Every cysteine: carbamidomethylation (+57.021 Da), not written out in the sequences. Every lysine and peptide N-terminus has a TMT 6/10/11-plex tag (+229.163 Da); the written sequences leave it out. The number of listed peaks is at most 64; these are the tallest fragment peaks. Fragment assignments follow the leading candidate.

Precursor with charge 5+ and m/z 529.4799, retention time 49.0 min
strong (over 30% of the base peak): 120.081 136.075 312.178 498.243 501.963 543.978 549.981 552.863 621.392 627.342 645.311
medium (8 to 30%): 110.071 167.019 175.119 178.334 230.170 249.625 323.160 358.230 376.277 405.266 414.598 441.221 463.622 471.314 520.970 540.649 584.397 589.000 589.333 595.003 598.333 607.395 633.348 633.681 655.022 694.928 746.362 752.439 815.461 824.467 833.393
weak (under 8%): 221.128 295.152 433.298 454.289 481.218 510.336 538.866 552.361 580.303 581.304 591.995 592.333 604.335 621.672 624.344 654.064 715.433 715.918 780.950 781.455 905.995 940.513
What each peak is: 175.119 y1+ +R; 312.178 y2+ +H; 441.221 y3+ +E; 498.243 y4+ +G; 249.625 y4++; 645.311 y5+ +F; 323.160 y5++; 746.362 y6+ +T; 833.393 y7+ +S; 358.230 b1+ +Q; 471.314 b2+ +L; 584.397 b3+ +L; 552.863 b5++ +YK; 621.392 b6++ +H; 414.598 b6+++; 694.928 b7++ +F; 463.622 b7+++; 752.439 b8++ +D; 501.963 b8+++; 780.950 b9++ +G; 520.970 b9+++; 824.467 b10++ +S; 549.981 b10+++; 905.995 b11++ +Y; 604.335 b11+++; 633.348 b12+++ +S; 295.152 y2-NH3+; 481.218 y4-NH3+; 454.289 b2-NH3+; 815.461 b10-H2O++; 940.513 b12-H2O++; 110.071 Imm-H; 120.081 Imm-F; 136.075 Imm-Y; 230.170 intact tag; 633.681 b12+++ M+1; 781.455 b9++ M+1
Call: QLLYKHFDGSYSTFGEHR
Confidence: confident, 99%
Mods: only the fixed ones; Chemical formula: C116[13C]8H181N29[15N]2O33; Explained intensity: 71%; Protein: Alpha-2-macroglobulin (A2M, Q7SIH1); Organism: Bos taurus; Measured neutral mass: 2642.363 Da; Order taken from the database: Y4-K5

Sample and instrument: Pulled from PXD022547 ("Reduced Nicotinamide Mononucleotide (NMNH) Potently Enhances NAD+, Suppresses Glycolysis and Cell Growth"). The biological source of the sample is Homo sapiens. The study tests whether reduced nicotinamide mononucleotide (NMNH) raises NAD+ and NADH more strongly than NMN and how it affects glycolysis, the TCA cycle and cell growth. Proteomics of human cultured cells treated with NMNH or control used TMT sixplex labelling, so each run holds a mix of conditions, apparently split into HPLC fractions. Conditions of this sample: material: cultured cells. Cleavage enzyme: trypsin. Instrument: Orbitrap Fusion Lumos; fragmentation: HCD.